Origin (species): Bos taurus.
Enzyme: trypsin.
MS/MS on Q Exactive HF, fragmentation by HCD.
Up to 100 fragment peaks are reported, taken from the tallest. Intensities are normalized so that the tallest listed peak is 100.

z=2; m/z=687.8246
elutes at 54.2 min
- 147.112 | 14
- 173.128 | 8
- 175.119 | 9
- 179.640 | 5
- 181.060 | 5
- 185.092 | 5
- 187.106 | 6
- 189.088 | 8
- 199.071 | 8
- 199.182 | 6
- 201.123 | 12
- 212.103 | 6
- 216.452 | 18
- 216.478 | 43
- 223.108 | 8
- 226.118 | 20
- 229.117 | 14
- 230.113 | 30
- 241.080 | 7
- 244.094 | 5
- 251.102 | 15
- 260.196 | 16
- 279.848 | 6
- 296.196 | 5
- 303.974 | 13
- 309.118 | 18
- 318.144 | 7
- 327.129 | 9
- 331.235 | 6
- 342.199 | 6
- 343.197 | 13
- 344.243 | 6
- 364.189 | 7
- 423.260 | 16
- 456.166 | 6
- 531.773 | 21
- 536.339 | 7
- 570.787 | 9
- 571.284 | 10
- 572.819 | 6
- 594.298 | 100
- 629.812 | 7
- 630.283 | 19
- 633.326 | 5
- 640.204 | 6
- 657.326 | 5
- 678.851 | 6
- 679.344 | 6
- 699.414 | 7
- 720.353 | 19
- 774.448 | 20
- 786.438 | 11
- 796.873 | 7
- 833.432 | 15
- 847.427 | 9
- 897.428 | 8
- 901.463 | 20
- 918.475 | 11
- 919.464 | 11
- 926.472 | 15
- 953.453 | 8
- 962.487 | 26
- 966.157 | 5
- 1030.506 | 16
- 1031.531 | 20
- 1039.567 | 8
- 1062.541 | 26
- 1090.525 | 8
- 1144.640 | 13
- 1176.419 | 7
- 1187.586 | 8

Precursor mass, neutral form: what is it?
By the relation M = (m/z − 1.00728) × 2, M is 1373.635 Da.

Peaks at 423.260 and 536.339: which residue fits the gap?
Difference 113.079, in line with leucine or isoleucine (L/I) (residue mass 113.084).

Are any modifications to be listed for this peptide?
Negative.

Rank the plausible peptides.
ESQEDSYIYLK
Confidence in the match: 99%

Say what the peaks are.
901.46 → y7
423.26 → y3
260.20 → y2
1030.51 → y8
147.11 → y1
786.44 → y6
571.28 → y9-H2O++ isotope
327.13 → b3-H2O
570.79 → y9-H2O++
189.09 → a2
199.07 → b2-H2O
536.34 → y4
456.17 → b4-H2O

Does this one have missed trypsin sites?
Zero.

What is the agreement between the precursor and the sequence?
Calculation gives m/z 687.8248, hence an error of -0.3 ppm.

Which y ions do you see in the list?
y1, y2, y3, y4, y6, y7 and y8.

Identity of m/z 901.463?
Assignment for m/z 901.463: y7, i.e. the last 7 residues (DSYIYLK), charge 1+.